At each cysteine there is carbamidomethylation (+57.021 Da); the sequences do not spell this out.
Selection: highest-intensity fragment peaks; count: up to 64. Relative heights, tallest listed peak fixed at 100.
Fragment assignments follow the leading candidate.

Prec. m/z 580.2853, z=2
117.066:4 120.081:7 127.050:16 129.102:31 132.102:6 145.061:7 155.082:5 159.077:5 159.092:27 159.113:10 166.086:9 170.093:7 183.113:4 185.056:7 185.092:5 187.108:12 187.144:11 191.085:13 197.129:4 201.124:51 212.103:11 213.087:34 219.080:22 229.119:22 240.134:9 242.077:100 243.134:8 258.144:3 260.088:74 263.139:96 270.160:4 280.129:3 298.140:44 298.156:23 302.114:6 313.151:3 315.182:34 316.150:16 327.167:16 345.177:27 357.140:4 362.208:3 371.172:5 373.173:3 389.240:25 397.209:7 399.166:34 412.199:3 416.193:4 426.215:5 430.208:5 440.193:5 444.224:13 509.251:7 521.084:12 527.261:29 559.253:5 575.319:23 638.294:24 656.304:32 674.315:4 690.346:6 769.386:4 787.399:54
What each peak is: 132.10 [y1 +L], 389.24 [y3 +KE], 575.32 [y4 +W], 690.35 [y5 +D], 787.40 [y6 +P], 145.06 [b2 +GS], 260.09 [b3 +D], 373.17 [b4 +I], 243.13 [y2-H2O], 769.39 [y6-H2O], 127.05 [b2-H2O], 242.08 [b3-H2O], 117.07 [a2], 345.18 [a4], 298.14 [SDI-H2O internal], 316.15 [SDI internal], 399.17 [PDW internal], 426.22 [WKE-H2O internal], 430.21 [DWK internal], 444.22 [WKE internal], 527.26 [PDWK internal], 559.25 [DWKE internal], 656.30 [PDWKE internal], 159.09 [imm W]
Possible identities:
- GSDIPDWKEL: 99%
Modifications: none; Molecular formula: C52H78N12O18; Calculated monoisotopic mass: 1158.5557 Da; Explained intensity: 51%; Bond coverage: 7 of 9; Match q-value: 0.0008; Protein: UDP-glucuronosyltransferase (ugt-26, H2KYQ0); Species: Caenorhabditis elegans; Measured neutral mass: 1158.556 Da; Order taken from the database: G1-S2, K8-E9

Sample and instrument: Sample organism: Caenorhabditis elegans. Sample conditions: strain: syp-4::ha(ie29); gfp::cosa-1(meIs8); genotype: HA-tagged SYP-4, GFP-tagged COSA-1; material: meiotic nuclei from germline; time: young adult (48 hours after L1); medium: peptone-enriched nematode growth medium with E. coli OP50; treatment: bait: anti-HA antibody (SYP-4::HA); extract: anti-HA immunoprecipitation, in-gel digestion. Digestion was done with chymotrypsin.